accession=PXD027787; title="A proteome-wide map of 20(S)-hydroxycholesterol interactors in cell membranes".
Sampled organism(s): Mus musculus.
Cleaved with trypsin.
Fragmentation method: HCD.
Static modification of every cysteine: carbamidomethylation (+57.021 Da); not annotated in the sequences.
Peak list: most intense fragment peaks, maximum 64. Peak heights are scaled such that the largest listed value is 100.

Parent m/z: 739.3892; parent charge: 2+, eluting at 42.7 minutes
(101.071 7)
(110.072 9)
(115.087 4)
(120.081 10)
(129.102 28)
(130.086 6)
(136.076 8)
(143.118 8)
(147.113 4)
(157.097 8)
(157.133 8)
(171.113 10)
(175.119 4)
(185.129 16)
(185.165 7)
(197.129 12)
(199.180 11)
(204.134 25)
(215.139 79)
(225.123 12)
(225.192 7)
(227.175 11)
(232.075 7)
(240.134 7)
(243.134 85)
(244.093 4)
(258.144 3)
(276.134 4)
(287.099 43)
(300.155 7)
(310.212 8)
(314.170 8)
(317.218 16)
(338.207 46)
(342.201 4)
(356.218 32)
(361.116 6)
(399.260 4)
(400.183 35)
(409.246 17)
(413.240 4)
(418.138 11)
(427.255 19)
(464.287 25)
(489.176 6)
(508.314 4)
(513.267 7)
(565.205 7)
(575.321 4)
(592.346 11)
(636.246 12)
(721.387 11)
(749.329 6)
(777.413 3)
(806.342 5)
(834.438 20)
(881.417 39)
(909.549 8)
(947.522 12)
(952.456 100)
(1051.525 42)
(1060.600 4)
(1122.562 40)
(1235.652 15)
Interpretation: ELLAVACEQFLGK [0.99]
Formula: C66H108N16O20S; Calculated mass: 1476.7647 Da; Matched intensity: 75%; Backbone bonds with an ion: 11 of 12; Protein's organism: Mus musculus
Peak labels:
101.07  imm. Q
120.08  imm. F
129.10  y1-H2O
130.09  y1-NH3
143.12  AV-CO internal
147.11  y1
157.13  LA-CO internal
171.11  AV internal
185.13  LA internal
199.18  LL-CO internal
204.13  y2
215.14  a2
225.12  b2-H2O
227.18  LL internal
232.08  AC internal
243.13  b2
276.13  QF internal
317.22  y3
338.21  b3-H2O
356.22  b3
361.12  ACE internal
399.26  a4
409.25  b4-H2O
418.14  CEQ internal
427.26  b4
464.29  y4
489.18  ACEQ internal
508.31  b5-H2O
565.21  CEQF internal
575.32  y5-NH3
592.35  y5
721.39  y6
881.42  y7
952.46  y8
1051.53  y9
1122.56  y10
1235.65  y11